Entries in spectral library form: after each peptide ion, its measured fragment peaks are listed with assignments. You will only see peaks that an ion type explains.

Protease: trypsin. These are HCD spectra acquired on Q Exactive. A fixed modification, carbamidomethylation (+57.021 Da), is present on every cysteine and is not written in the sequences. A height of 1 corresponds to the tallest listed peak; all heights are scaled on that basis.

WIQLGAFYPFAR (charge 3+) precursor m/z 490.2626
mz=120.081, abundance=0.45, ion=imm F
mz=136.076, abundance=1.00, ion=imm Y
mz=159.091, abundance=0.09, ion=imm W
mz=175.119, abundance=0.15, ion=y1
mz=214.155, abundance=0.02, ion=IQ-CO internal
mz=217.133, abundance=0.08, ion=PF-CO internal
mz=229.130, abundance=0.03, ion=y2-NH3
mz=242.151, abundance=0.05, ion=IQ internal
mz=245.128, abundance=0.05, ion=PF internal
mz=245.642, abundance=0.26, ion=y4^2
mz=246.159, abundance=0.03, ion=y2
mz=272.176, abundance=0.09, ion=a2
mz=299.172, abundance=0.02, ion=QLG internal
mz=300.172, abundance=0.04, ion=b2
mz=327.175, abundance=0.02, ion=y5^2
mz=370.209, abundance=0.02, ion=QLGA internal
mz=376.197, abundance=0.03, ion=y3-NH3
mz=393.223, abundance=0.18, ion=y3
mz=428.230, abundance=0.10, ion=b3
mz=456.226, abundance=0.02, ion=y8-NH3^2
mz=472.267, abundance=0.02, ion=y4-H2O
mz=473.251, abundance=0.10, ion=y4-NH3
mz=541.313, abundance=0.02, ion=b4
mz=653.341, abundance=0.14, ion=y5
mz=669.371, abundance=0.08, ion=b6
mz=800.413, abundance=0.05, ion=y6
mz=816.434, abundance=0.04, ion=b7
mz=928.467, abundance=0.02, ion=y8
Est. probability: 99%

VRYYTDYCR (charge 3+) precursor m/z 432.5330
mz=112.087, abundance=0.04, ion=imm R-NH3
mz=133.043, abundance=0.06, ion=imm C(cam)
mz=136.076, abundance=1.00, ion=imm Y
mz=158.093, abundance=0.04, ion=y1-NH3
mz=175.120, abundance=0.20, ion=y1
mz=217.083, abundance=0.04, ion=TD internal
mz=239.151, abundance=0.26, ion=b2-NH3
mz=249.610, abundance=0.03, ion=y3^2
mz=256.178, abundance=0.22, ion=b2
mz=318.125, abundance=0.11, ion=y2-NH3
mz=335.150, abundance=0.34, ion=y2
mz=342.179, abundance=0.02, ion=b5^2
mz=391.247, abundance=0.08, ion=a3
mz=419.241, abundance=0.19, ion=b3
mz=481.187, abundance=0.03, ion=y3-NH3
mz=498.215, abundance=0.56, ion=y3
mz=554.310, abundance=0.19, ion=a4
mz=582.305, abundance=0.29, ion=b4
mz=595.229, abundance=0.07, ion=y4-H2O
mz=613.242, abundance=0.38, ion=y4
mz=665.341, abundance=0.06, ion=b5-H2O
mz=683.357, abundance=0.04, ion=b5
mz=696.279, abundance=0.04, ion=y5-H2O
mz=714.288, abundance=0.08, ion=y5
mz=780.368, abundance=0.03, ion=b6-H2O
mz=798.383, abundance=0.12, ion=b6
Est. probability: 99%

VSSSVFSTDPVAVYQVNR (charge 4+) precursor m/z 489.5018
mz=136.076, abundance=0.73, ion=imm Y
mz=159.112, abundance=0.12, ion=a2
mz=169.133, abundance=0.39, ion=PV-CO internal
mz=175.119, abundance=0.23, ion=y1
mz=187.108, abundance=0.20, ion=b2
mz=197.128, abundance=0.21, ion=PV internal
mz=256.130, abundance=0.08, ion=b3-H2O
mz=268.165, abundance=0.25, ion=PVA internal
mz=272.135, abundance=0.14, ion=y2-NH3
mz=289.161, abundance=0.18, ion=y2
mz=292.128, abundance=0.10, ion=YQ internal
mz=343.161, abundance=0.31, ion=b4-H2O
mz=367.234, abundance=0.11, ion=PVAV internal
mz=383.194, abundance=0.09, ion=DPVA internal
mz=388.230, abundance=0.63, ion=y3
mz=432.244, abundance=0.08, ion=a5
mz=442.227, abundance=0.11, ion=b5-H2O
mz=460.241, abundance=0.08, ion=b5
mz=499.262, abundance=0.17, ion=y4-NH3
mz=516.287, abundance=0.66, ion=y4
mz=523.291, abundance=0.09, ion=y9^2
mz=589.295, abundance=0.07, ion=b6-H2O
mz=662.328, abundance=0.08, ion=y5-NH3
mz=679.352, abundance=1.00, ion=y5
mz=778.418, abundance=0.37, ion=y6
mz=849.459, abundance=0.79, ion=y7
mz=948.525, abundance=0.09, ion=y8
mz=1045.570, abundance=0.09, ion=y9
Est. probability: 99%

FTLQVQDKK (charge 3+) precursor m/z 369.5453
mz=84.045, abundance=0.12, ion=imm Q-NH3
mz=84.081, abundance=0.12, ion=imm K-NH3
mz=86.097, abundance=0.29, ion=imm L/I
mz=101.071, abundance=0.13, ion=imm Q
mz=120.081, abundance=1.00, ion=imm F
mz=129.103, abundance=0.13, ion=y1-H2O
mz=129.595, abundance=0.04, ion=y2-NH3^2
mz=130.087, abundance=0.05, ion=y1-NH3
mz=138.108, abundance=0.02, ion=y2^2
mz=147.113, abundance=0.07, ion=y1
mz=187.145, abundance=0.29, ion=TL-CO internal
mz=197.129, abundance=0.05, ion=TL-H2O internal
mz=215.140, abundance=0.06, ion=TL internal
mz=221.129, abundance=0.13, ion=a2
mz=228.135, abundance=0.03, ion=QV internal
mz=231.113, abundance=0.03, ion=b2-H2O
mz=242.151, abundance=0.09, ion=LQ internal
mz=244.094, abundance=0.02, ion=QD internal
mz=244.130, abundance=0.02, ion=DK internal
mz=249.124, abundance=0.04, ion=b2
mz=257.198, abundance=0.02, ion=y2-H2O
mz=275.209, abundance=0.14, ion=y2
mz=343.162, abundance=0.01, ion=VQD internal
mz=343.199, abundance=0.02, ion=TLQ internal
mz=344.200, abundance=0.03, ion=b3-H2O
mz=364.209, abundance=0.03, ion=y6-H2O^2
mz=364.704, abundance=0.07, ion=y6-NH3^2
mz=373.216, abundance=0.02, ion=y6^2
mz=390.242, abundance=0.03, ion=y3
mz=429.758, abundance=0.05, ion=y7^2
mz=480.283, abundance=0.03, ion=y8^2
mz=500.286, abundance=0.03, ion=y4-H2O
mz=501.268, abundance=0.05, ion=y4-NH3
mz=518.294, abundance=0.04, ion=y4
mz=617.367, abundance=0.12, ion=y5
mz=727.409, abundance=0.02, ion=y6-H2O
mz=728.399, abundance=0.08, ion=y6-NH3
mz=745.422, abundance=0.08, ion=y6
Est. probability: 99%

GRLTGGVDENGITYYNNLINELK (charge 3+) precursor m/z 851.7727
mz=215.139, abundance=0.12, ion=LT internal
mz=228.135, abundance=0.09, ion=NL internal
mz=237.124, abundance=0.26, ion=TY-CO internal
mz=244.094, abundance=0.13, ion=EN internal
mz=245.077, abundance=0.12, ion=DE internal
mz=254.150, abundance=0.10, ion=LTG-H2O internal
mz=260.198, abundance=0.20, ion=y2
mz=265.119, abundance=0.11, ion=TY internal
mz=272.160, abundance=0.09, ion=LTG internal
mz=278.114, abundance=0.10, ion=YN internal
mz=357.178, abundance=0.13, ion=INE internal
mz=371.230, abundance=0.09, ion=y3-H2O
mz=428.261, abundance=0.09, ion=b4
mz=503.284, abundance=0.47, ion=y4
mz=528.758, abundance=0.31, ion=b11^2
mz=613.380, abundance=0.10, ion=a7
mz=616.371, abundance=0.33, ion=y5
mz=626.820, abundance=0.09, ion=b13-H2O^2
mz=635.817, abundance=0.08, ion=b13^2
mz=641.377, abundance=0.23, ion=b7
mz=729.455, abundance=0.13, ion=y6
mz=756.402, abundance=0.48, ion=b8
mz=843.504, abundance=0.21, ion=y7
mz=885.451, abundance=0.28, ion=b9
mz=957.546, abundance=0.57, ion=y8
mz=999.487, abundance=0.17, ion=b10
mz=1038.500, abundance=0.08, ion=b11-H2O
mz=1056.513, abundance=1.00, ion=b11
mz=1120.605, abundance=0.72, ion=y9
mz=1141.600, abundance=0.26, ion=a12
mz=1169.602, abundance=0.37, ion=b12
mz=1252.637, abundance=0.13, ion=b13-H2O
mz=1253.646, abundance=0.16, ion=b13-H2O 13C
mz=1266.646, abundance=0.09, ion=y10-NH3
mz=1270.645, abundance=0.17, ion=b13
mz=1283.673, abundance=0.40, ion=y10
mz=1367.701, abundance=0.11, ion=y11-NH3
mz=1384.720, abundance=0.74, ion=y11
mz=1433.718, abundance=0.11, ion=b14
Est. probability: 99%

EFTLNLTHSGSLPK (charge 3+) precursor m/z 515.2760
mz=110.072, abundance=0.26, ion=imm H
mz=120.081, abundance=1.00, ion=imm F
mz=129.103, abundance=0.32, ion=y1-H2O
mz=130.087, abundance=0.09, ion=y1-NH3
mz=147.113, abundance=0.23, ion=y1
mz=226.156, abundance=0.31, ion=y2-H2O
mz=244.166, abundance=0.90, ion=y2
mz=249.124, abundance=0.59, ion=a2
mz=259.108, abundance=0.16, ion=b2-H2O
mz=329.184, abundance=0.18, ion=TLN internal
mz=357.251, abundance=0.10, ion=y3
mz=360.156, abundance=0.22, ion=b3-H2O
mz=363.202, abundance=0.26, ion=y7^2
mz=413.725, abundance=0.24, ion=y8^2
mz=470.266, abundance=0.16, ion=y9^2
mz=501.308, abundance=0.15, ion=y5
mz=518.780, abundance=0.12, ion=y10-NH3^2
mz=527.291, abundance=0.54, ion=y10^2
mz=583.835, abundance=0.12, ion=y11^2
mz=588.336, abundance=0.35, ion=y6
mz=725.395, abundance=0.35, ion=y7
mz=826.445, abundance=0.39, ion=y8
mz=939.536, abundance=0.10, ion=y9
mz=1053.576, abundance=0.10, ion=y10
Est. probability: 99%